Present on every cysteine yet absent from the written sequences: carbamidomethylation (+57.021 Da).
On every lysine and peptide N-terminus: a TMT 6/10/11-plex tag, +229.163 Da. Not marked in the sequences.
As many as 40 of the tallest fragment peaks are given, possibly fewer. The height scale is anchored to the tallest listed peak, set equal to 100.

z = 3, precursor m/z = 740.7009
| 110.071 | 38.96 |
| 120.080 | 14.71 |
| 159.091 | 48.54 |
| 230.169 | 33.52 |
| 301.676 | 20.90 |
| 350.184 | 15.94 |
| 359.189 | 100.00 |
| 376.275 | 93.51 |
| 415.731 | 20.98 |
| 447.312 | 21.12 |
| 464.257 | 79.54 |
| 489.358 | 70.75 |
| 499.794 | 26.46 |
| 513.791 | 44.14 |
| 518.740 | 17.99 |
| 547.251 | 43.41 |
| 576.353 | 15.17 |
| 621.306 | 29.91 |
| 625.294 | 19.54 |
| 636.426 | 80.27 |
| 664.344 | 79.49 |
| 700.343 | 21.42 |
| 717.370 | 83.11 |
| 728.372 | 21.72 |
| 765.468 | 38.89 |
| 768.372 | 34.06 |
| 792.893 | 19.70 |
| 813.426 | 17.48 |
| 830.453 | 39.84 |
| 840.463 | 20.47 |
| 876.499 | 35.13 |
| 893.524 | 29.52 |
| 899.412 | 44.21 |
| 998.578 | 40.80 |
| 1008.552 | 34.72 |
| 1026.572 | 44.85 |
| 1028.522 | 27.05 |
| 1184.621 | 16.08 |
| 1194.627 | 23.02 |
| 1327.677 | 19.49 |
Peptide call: EFN(+0.98)FMHGVGMTYEAK
Conf.: 95%
Precursor mass error: +0.5 ppm
Intensity explained: 31%
Bonds covered: 11 of 14
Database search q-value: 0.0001
Organism: Felis catus
Order taken from the database: E1-N3, T11-Y12
What each peak is: 110.071 Imm-H | 120.080 Imm-F | 230.169 whole tag | 376.275 y1 | 447.312 y2 | 518.740 b6^2 | 547.251 b7^2 | 576.353 y3 | 621.306 b3 | 625.294 b9^2 | 768.372 b4 | 840.463 y5 | 899.412 b5 | 1028.522 y7 | 1184.621 y9

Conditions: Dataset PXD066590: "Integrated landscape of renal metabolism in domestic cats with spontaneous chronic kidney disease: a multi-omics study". The sample was prepared from Felis catus. Sample conditions: material: kidney cortex. The digestion used trypsin. What were the spectra measured on? Orbitrap Fusion Lumos.